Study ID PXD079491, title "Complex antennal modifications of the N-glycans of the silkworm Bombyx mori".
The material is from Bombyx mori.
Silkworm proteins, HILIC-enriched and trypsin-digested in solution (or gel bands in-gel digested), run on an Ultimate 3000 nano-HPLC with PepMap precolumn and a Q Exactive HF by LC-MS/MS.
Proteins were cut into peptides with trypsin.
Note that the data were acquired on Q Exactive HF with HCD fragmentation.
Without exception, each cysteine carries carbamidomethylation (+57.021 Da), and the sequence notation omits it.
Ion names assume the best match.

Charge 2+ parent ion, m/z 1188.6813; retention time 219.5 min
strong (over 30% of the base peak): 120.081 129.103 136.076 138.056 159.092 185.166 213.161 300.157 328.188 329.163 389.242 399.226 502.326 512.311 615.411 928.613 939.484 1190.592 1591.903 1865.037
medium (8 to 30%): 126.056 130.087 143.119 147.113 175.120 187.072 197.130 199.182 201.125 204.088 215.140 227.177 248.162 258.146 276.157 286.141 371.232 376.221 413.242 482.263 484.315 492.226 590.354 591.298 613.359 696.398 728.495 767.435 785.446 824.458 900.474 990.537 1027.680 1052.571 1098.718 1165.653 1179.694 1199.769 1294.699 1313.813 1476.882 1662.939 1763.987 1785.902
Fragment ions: 147.113 (y1+ +K); 276.157 (y2+ +E); 389.242 (y3+ +L); 502.326 (y4+ +L); 615.411 (y5+ +L); 728.495 (y6+ +I); 928.613 (y8+ +SL); 1027.680 (y9+ +V); 1098.718 (y10+ +A); 1199.769 (y11+ +T); 1313.813 (y12+ +N); 1476.882 (y13+ +Y); 1591.903 (y14+ +D); 1662.939 (y15+ +A); 1763.987 (y16+ +T); 1865.037 (y17+ +T); 213.161 (b2+ +LV); 328.188 (b3+ +D); 399.226 (b4+ +A); 512.311 (b5+ +I); 613.359 (b6+ +T); 785.446 (b8+ +TA); 900.474 (b9+ +D); 129.103 (y1-H2O+); 130.087 (y1-NH3+); 258.146 (y2-H2O+); 371.232 (y3-H2O+); 484.315 (y4-H2O+); 696.398 (b7-H2O+); 767.435 (b8-H2O+); 185.166 (a2+); 187.072 (int(DA)); 197.130 (int(IT-H2O)); 199.182 (int(LI-CO)); 201.125 (int(SL)); 215.140 (int(IT)); 227.177 (int(LI)); 286.141 (int(VDA)); 300.157 (int(DAI)); 136.076 (immonium Y)
What it could be:
1) LVDAITTADYNTAVSLILLLEK - 0.99
Mods: none
Elemental formula: C108H182N24O35
Calculated mass: 2375.3199 Da
Precursor error: +11.8 ppm
Bond coverage: 19 of 21
Order not shown by the fragments: L1-V2, S15-L16